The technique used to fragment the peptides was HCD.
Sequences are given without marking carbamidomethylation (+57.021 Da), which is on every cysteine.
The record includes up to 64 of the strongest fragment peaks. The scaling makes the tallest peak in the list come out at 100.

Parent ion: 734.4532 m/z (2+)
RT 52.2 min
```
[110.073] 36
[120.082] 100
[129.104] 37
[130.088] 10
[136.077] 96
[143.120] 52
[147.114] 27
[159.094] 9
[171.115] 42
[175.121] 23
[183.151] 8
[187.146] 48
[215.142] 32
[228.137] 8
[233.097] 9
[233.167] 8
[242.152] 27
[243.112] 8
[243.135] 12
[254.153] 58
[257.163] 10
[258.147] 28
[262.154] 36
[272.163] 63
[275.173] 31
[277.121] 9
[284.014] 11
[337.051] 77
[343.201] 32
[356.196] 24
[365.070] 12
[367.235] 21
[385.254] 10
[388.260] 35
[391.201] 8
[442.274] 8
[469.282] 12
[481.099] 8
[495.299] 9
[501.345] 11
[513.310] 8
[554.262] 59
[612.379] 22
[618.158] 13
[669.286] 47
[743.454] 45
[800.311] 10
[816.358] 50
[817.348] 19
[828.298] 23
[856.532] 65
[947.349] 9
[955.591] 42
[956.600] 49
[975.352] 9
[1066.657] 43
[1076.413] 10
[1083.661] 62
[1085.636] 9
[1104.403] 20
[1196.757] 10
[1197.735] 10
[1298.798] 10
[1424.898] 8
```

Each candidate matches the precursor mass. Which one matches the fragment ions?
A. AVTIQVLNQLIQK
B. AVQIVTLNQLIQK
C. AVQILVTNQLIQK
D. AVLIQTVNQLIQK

Best fit: A

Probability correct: 99%
Fragment annotation:
m/z 856.532: y(7)
m/z 272.163: b(3)
m/z 1083.661: y(9)
m/z 254.153: b(3)-H2O
m/z 143.120: a(2)
m/z 956.600: y(8) iso1
m/z 743.454: y(6)
m/z 955.591: y(8)
m/z 171.115: b(2)
m/z 129.104: y(1)-H2O
m/z 388.260: y(3)
m/z 343.201: TIQ internal
m/z 275.173: y(2)
m/z 258.147: y(2)-NH3
m/z 147.114: y(1)
m/z 356.196: LNQ internal
m/z 612.379: b(6)
m/z 367.235: b(4)-H2O
m/z 469.282: LNQL internal
m/z 501.345: y(4)
m/z 130.088: y(1)-NH3
m/z 257.163: y(2)-H2O
m/z 1196.757: y(10)
m/z 385.254: b(4)
m/z 495.299: b(5)-H2O
m/z 442.274: VTIQ internal
m/z 513.310: b(5)